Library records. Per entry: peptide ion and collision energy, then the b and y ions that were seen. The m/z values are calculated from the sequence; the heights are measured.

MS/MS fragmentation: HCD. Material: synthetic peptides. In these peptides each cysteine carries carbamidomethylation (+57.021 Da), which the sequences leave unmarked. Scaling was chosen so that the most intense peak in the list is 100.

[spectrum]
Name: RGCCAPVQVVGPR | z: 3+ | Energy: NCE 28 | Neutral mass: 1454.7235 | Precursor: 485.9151
m/e,Intensity,Annotation
175.119,6,y(1)
214.634,3,y(4)^2+
267.599,5,b(4)^2+
272.172,2,y(2)
303.118,36,b(5)^2+
329.193,44,y(3)
351.644,31,b(6)^2+
374.160,2,b(3)
401.178,10,b(7)^2+
426.259,19,y(8)^2+
428.262,69,y(4)
465.208,11,b(8)^2+
514.742,8,b(9)^2+
527.330,60,y(5)
534.191,25,b(4)
605.228,100,b(5)
650.318,2,y(12)^2+
655.389,71,y(6)
754.457,14,y(7)
801.349,38,b(7)
851.510,37,y(8)
929.408,29,b(8)
1028.476,7,b(9)

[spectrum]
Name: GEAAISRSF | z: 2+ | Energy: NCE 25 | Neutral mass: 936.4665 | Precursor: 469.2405
m/e,Intensity,Annotation
166.086,5,y(1)
187.071,81,b(2)
253.118,6,y(2)
258.108,66,b(3)
305.171,11,y(5)^2+
329.146,40,b(4)
340.690,3,y(6)^2+
376.208,10,y(7)^2+
386.701,1,b(8)^2+
409.219,9,y(3)
440.730,1,y(8)^2+
442.230,7,b(5)
496.251,100,y(4)
529.262,1,b(6)
609.336,96,y(5)
680.373,62,y(6)
685.363,5,b(7)
751.410,70,y(7)
772.395,3,b(8)

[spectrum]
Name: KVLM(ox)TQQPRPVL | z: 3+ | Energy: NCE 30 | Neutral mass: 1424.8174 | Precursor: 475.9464
m/e,Intensity,Annotation
132.102,20,y(1)
228.171,4,b(2)
231.170,2,y(2)
244.649,3,b(4)^2+
291.192,7,y(5)^2+
328.223,2,y(3)
341.255,9,b(3)
359.202,7,b(6)^2+
423.231,4,b(7)^2+
484.324,3,y(4)
488.290,9,b(4)
549.808,11,b(9)^2+
581.377,100,y(5)
589.338,6,b(5)
598.334,5,b(10)^2+
647.869,35,b(11)^2+
709.436,23,y(6)
717.396,12,b(6)
837.494,1,y(7)
845.455,3,b(7)

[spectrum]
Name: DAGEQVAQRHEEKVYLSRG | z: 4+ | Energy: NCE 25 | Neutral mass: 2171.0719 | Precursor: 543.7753
m/e,Intensity,Annotation
187.071,16,b(2)
244.093,3,b(3)
298.164,1,y(5)^2+
319.172,1,y(3)
373.135,2,b(4)
432.257,2,y(4)
476.267,1,y(8)^2+
501.194,1,b(5)
501.267,1,y(12)^3+
524.946,5,y(13)^3+
526.594,1,b(14)^3+
557.969,6,y(14)^3+
580.948,1,b(15)^3+
595.320,6,y(5)
600.655,13,y(15)^3+
611.284,1,b(11)^2+
643.669,8,y(16)^3+
662.677,100,y(17)^3+
686.356,2,y(18)^3+
687.368,1,y(11)^2+
694.388,2,y(6)
739.853,1,b(13)^2+
786.916,1,y(13)^2+
836.450,1,y(14)^2+

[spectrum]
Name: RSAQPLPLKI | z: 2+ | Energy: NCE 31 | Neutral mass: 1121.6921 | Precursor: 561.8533
m/e,Intensity,Annotation
132.102,1,y(1)
244.140,1,b(2)
260.197,36,y(2)
270.648,18,b(5)^2+
315.178,1,b(3)
327.190,17,b(6)^2+
373.281,2,y(3)
375.716,10,b(7)^2+
432.259,1,b(8)^2+
443.236,39,b(4)
470.334,21,y(4)
496.306,1,b(9)^2+
540.289,4,b(5)
583.418,1,y(5)
653.373,100,b(6)
680.471,2,y(6)
750.426,2,b(7)
863.510,65,b(8)
966.598,1,y(9)
991.605,3,b(9)